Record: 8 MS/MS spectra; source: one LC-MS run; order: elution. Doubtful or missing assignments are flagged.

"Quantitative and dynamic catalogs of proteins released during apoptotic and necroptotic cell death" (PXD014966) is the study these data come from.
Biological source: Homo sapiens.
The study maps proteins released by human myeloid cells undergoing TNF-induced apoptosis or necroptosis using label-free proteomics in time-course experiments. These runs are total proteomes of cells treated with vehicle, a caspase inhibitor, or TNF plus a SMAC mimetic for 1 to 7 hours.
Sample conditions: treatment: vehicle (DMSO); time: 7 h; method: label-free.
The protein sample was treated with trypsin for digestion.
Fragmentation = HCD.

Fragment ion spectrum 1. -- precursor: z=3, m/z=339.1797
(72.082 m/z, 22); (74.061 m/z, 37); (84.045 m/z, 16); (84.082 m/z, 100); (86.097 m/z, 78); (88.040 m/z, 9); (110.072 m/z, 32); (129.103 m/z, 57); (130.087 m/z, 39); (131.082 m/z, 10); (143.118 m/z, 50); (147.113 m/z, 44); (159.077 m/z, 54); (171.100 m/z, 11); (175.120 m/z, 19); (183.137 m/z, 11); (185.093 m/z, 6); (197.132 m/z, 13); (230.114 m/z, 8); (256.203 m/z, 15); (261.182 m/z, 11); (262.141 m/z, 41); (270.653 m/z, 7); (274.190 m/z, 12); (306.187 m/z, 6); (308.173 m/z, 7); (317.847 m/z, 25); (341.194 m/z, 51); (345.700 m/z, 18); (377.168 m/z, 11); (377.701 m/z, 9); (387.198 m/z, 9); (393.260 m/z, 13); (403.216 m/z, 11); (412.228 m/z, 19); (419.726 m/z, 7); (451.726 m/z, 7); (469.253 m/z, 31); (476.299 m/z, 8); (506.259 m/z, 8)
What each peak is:
y_1: 147.113
y_1++: 74.061
y_2: 262.141
y_3: 377.168
y_7++: 451.726
b_2: 256.203
b_3: 393.260
b_3++: 197.132
b_4++: 270.653
b_6++: 377.701
y_1-H2O: 129.103
y_1-NH3: 130.087
y_7-CH4SO++: 419.726
b_4-CH4SO: 476.299
parent-CH4SO+++: 317.847
Imm-V: 72.082
Imm-K-NH3: 84.082
Imm-L/I: 86.097
Imm-D: 88.040
Imm-H: 110.072
Plausible peptides:
1) LK[Methyl]HM[Oxidation]VDDK [very likely]

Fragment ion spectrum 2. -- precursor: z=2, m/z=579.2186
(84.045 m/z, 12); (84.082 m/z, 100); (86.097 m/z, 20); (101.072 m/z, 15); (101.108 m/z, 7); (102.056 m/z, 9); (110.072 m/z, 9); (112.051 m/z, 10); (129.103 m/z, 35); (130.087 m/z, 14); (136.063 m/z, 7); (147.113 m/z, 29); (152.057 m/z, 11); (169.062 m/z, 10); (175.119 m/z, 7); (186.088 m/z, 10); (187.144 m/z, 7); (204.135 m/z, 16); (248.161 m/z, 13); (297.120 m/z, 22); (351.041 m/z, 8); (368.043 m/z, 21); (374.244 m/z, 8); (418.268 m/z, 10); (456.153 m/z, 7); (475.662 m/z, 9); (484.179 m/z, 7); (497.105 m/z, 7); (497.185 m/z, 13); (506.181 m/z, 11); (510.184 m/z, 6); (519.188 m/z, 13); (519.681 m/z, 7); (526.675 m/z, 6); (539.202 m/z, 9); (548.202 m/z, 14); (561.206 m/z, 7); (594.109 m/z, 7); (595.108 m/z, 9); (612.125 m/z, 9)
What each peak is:
y_1: 147.113
y_2: 248.161
y_4: 418.268
b_3: 368.043
y_1-H2O: 129.103
y_1-NH3: 130.087
b_5-H2O: 594.109
Imm-E-H2O: 84.045
Imm-K-NH3: 84.082
Imm-L/I: 86.097
Imm-Q: 101.072
Imm-K: 101.108
Imm-E: 102.056
Plausible peptides:
1) EGQEDQGLTK plus an iron(III) ion in place of three protons (+52.911 Da), site not determined [toss-up]

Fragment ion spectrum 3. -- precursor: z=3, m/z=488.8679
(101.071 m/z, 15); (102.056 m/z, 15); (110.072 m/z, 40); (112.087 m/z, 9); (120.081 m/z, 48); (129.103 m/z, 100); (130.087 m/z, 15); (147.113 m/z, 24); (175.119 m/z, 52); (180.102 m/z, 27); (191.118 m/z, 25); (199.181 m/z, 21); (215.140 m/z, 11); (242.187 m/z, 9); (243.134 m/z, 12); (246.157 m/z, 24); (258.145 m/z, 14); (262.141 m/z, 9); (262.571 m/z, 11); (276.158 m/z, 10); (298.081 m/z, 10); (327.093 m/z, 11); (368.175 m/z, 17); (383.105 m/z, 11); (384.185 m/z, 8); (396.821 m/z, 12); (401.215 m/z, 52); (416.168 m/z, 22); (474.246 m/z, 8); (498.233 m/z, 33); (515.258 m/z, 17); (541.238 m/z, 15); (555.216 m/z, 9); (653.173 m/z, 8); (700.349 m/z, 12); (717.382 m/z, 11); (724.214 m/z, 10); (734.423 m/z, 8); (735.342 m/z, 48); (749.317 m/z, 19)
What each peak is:
y_1: 175.119
y_3: 401.215
y_4: 515.258
y_9++: 555.216
y_3-NH3: 384.185
y_4-NH3: 498.233
a_2: 191.118
Imm-Q: 101.071
Imm-E: 102.056
Imm-H: 110.072
Imm-R-NH3: 112.087
Imm-F: 120.081
Plausible peptides:
1) AFHNEAQVNPER with an iron(III) ion in place of three protons (+52.911 Da); the site is not settled [toss-up]

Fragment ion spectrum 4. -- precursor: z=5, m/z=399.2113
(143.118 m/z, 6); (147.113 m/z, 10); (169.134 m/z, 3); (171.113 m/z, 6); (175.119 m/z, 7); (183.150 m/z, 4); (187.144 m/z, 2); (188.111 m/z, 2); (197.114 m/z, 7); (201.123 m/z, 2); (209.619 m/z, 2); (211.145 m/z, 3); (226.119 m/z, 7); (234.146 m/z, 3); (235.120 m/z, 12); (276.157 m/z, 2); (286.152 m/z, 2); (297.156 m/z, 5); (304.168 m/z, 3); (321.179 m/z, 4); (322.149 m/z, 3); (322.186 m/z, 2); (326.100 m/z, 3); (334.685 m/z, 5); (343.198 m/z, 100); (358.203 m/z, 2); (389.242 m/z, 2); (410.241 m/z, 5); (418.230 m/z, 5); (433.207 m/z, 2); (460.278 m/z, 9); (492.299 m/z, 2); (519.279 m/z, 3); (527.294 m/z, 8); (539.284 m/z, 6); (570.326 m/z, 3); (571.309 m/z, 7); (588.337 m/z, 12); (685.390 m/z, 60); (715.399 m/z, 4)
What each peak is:
y_1: 147.113
y_2: 234.146
y_3: 321.179
y_4: 418.230
y_4++: 209.619
y_5: 519.279
y_7: 715.399
y_7++: 358.203
b_2: 235.120
b_3: 322.149
Plausible peptides:
1) PHSVPSHTLPSHPVTPSSK [very likely]

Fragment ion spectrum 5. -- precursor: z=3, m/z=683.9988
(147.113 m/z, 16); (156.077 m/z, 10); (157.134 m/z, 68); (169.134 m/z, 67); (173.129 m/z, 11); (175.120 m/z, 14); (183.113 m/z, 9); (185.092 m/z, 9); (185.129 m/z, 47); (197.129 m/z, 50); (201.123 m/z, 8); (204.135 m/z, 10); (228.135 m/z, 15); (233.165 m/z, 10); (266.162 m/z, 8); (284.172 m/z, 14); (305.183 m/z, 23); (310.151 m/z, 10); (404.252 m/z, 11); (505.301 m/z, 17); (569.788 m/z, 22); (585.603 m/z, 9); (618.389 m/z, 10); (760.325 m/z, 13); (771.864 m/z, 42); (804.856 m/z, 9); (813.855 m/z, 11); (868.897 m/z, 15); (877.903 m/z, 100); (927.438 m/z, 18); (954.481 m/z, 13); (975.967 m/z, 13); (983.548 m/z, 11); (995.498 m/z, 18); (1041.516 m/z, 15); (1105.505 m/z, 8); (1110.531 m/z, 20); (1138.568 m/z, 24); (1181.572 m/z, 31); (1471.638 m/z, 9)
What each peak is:
y_1: 147.113
y_2: 284.172
y_11++: 771.864
y_13++: 877.903
y_13+++: 585.603
y_14++: 927.438
y_15++: 975.967
b_2: 197.129
y_2-H2O: 266.162
y_13-H2O++: 868.897
a_2: 169.134
int. PDERFD: 760.325
Plausible peptides:
1) VPVPDERFDFLC[Carbamidomethyl]QYHK [very likely]

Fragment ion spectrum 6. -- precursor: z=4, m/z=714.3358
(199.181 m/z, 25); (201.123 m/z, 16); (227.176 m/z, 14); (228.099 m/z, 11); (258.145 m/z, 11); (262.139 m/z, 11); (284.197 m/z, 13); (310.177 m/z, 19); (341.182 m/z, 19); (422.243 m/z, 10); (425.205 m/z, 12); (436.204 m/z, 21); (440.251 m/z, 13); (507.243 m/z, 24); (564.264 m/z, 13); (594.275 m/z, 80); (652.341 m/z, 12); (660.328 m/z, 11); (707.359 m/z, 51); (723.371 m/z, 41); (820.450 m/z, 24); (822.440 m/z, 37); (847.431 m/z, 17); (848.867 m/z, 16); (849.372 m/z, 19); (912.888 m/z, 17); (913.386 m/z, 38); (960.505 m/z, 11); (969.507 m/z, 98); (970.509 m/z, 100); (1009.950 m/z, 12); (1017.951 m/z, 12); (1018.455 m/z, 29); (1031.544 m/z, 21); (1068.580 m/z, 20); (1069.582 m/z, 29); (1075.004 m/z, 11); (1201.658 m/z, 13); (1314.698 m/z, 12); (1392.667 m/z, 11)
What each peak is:
y_2: 262.139
y_4: 436.204
y_5: 507.243
y_6: 594.275
y_7: 707.359
y_8: 820.450
b_9: 847.431
b_17++: 912.888
b_19++: 1017.951
int. GSI: 258.145
b_19++ M+1: 1018.455
Plausible peptides:
1) LPGHAGSINEVAFHPDEPIIISASSDK + an iron(III) ion in place of three protons (+52.911 Da) (site open) [toss-up]

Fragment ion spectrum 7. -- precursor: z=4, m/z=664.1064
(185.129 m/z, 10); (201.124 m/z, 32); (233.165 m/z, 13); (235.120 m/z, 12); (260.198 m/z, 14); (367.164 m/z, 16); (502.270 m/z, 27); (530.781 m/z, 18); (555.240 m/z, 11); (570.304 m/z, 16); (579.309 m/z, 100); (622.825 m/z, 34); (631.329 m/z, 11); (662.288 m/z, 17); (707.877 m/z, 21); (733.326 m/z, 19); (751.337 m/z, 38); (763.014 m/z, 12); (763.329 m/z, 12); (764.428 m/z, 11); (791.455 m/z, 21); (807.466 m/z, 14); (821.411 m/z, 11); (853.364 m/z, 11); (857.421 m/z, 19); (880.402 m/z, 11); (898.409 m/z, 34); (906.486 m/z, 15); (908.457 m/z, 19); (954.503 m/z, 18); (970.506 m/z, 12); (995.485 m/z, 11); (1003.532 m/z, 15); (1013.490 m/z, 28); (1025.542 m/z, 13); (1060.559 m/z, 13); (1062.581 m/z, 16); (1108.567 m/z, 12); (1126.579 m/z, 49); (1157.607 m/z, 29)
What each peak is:
y_2: 260.198
y_7: 791.455
y_8: 906.486
y_9: 1003.532
y_9++: 502.270
y_10: 1060.559
y_10++: 530.781
y_11: 1157.607
y_11++: 579.309
y_12++: 622.825
y_14++: 707.877
y_15++: 764.428
b_2: 185.129
b_12: 1013.490
b_13: 1126.579
y_11-H2O++: 570.304
b_12-H2O: 995.485
b_13-H2O: 1108.567
int. LS: 201.124
int. PGPN[Deamidated]: 367.164
Plausible peptides:
1) AIGSSPLGSGEGLLGLSPGPN[Deamidated]GHSHLLK [very likely]

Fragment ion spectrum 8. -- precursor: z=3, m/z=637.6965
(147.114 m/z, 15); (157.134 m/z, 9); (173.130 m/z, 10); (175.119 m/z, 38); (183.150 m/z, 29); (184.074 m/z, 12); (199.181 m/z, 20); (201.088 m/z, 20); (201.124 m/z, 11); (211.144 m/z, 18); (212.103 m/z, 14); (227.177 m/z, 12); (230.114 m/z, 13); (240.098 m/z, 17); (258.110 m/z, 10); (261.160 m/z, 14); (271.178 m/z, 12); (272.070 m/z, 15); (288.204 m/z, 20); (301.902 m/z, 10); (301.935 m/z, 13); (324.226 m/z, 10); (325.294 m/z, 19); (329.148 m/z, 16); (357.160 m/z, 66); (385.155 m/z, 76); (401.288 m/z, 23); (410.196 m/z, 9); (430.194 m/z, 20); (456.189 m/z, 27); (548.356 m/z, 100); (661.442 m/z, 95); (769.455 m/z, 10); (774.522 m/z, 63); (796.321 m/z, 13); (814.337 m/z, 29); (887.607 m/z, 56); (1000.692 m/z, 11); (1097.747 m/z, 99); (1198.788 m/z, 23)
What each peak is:
y_1: 175.119
y_2: 288.204
y_3: 401.288
y_4: 548.356
y_5: 661.442
y_6: 774.522
y_7: 887.607
y_8: 1000.692
y_9: 1097.747
y_10: 1198.788
b_3: 272.070
b_4: 385.155
b_5: 456.189
b_8: 814.337
y_2-NH3: 271.178
b_8-H2O: 796.321
a_4: 357.160
int. PI-CO: 183.150
int. IL-CO: 199.181
int. AE: 201.088
int. PI: 211.144
int. QT-H2O: 212.103
int. IL: 227.177
int. QT: 230.114
int. EQ-H2O: 240.098
int. EQ: 258.110
int. LF: 261.160
int. PIL: 324.226
int. AEQ: 329.148
int. AEQT: 430.194
Plausible peptides:
1) C[Pyro-carbamidomethyl]GAIAEQTPILLLFLLR [likely]